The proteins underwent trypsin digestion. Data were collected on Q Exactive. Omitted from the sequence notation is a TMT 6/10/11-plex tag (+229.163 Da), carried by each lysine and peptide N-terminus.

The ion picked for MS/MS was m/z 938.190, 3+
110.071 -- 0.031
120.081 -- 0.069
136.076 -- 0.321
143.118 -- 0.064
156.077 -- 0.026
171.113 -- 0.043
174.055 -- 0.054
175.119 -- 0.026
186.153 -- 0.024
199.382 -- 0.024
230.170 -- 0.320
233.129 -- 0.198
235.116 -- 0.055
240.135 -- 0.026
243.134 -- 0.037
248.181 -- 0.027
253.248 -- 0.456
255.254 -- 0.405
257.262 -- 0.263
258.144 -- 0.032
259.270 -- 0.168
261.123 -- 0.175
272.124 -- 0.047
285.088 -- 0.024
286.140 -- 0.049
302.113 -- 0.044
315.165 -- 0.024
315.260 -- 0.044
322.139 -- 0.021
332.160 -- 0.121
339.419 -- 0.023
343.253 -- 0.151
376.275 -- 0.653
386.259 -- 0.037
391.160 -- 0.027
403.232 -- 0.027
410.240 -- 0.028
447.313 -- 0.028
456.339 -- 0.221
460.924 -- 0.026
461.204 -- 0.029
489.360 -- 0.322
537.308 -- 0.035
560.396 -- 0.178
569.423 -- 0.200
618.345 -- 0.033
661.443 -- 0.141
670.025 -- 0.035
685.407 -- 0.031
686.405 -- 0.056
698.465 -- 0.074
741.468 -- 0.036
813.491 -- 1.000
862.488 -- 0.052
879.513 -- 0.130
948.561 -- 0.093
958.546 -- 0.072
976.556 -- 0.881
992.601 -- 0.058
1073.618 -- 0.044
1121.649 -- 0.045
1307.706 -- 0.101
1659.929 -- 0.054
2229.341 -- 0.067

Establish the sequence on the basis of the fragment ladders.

Charge 3+ and m/z 938.190 put the neutral mass of the precursor at 2811.548 Da.

y ions read from the C-terminal end; the starting point is water plus a proton (19.018):
y1 376.275: +357.257 = K(+229.16)
y2 489.360: +113.085 = L/I
y3 560.396: +71.036 = A
y4 661.443: +101.047 = T
y? 879.513: +218.070 = possibly A + M(+15.99), or M + S (order not shown)
y? 992.601: +113.088 = L/I
y? 1121.649: +129.048 = E
End of the y ladder to MH+: 1690.91 = unidentified residues

The b-ion series, read from the N-terminus, with a start of 1.007 (one proton):
b1 343.253: +342.246 = L/I with the terminal +229.16
b2 456.339: +113.086 = L/I
b3 569.423: +113.084 = L/I
b4 698.465: +129.042 = E
b5 813.491: +115.026 = D
b6 976.556: +163.065 = Y
b7 1073.618: +97.062 = P
b9 1307.706: +234.088 = possibly A + Y, or F + S (order not shown)

Across the two ladders, b 1307.706 to the complement of y 1121.649: 384.21 = unidentified residues

Combined: LLLEDYP[234.088][384.21]EL[218.070]TALK. These steps give only the mass of each gap. L is written for L/I.

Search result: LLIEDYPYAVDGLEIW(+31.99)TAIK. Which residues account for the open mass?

The gap of 234.088 is YA, calculated 234.100.
The gap of 384.21 is VDGL, calculated 384.201.
The gap of 218.070 is W(+31.99), calculated 218.069.
The whole peptide comes to 2811.535 Da, against 2811.548 measured.

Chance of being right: 0.90
Peak assignments: imm Y at 136.076; int AV-28 at 143.118; int AV at 171.113; intact tag at 230.170; int YP-28 at 233.129; int IE at 243.134; int YP at 261.123; int VDG at 272.124; int AVD at 286.140; a1 at 315.260; int IW(+31.99) at 332.160; b1 at 343.253; y1 at 376.275; int W(+31.99)TA at 391.160; b2 at 456.339; int EIW(+31.99) at 461.204; y2 at 489.360; y3 at 560.396; b3 at 569.423; y4 at 661.443; b4 at 698.465; b5 at 813.491; y5-17 at 862.488; y5 at 879.513; a6 at 948.561; b6-18 at 958.546; b6 at 976.556; y6 at 992.601; b7 at 1073.618; y7 at 1121.649; b9 at 1307.706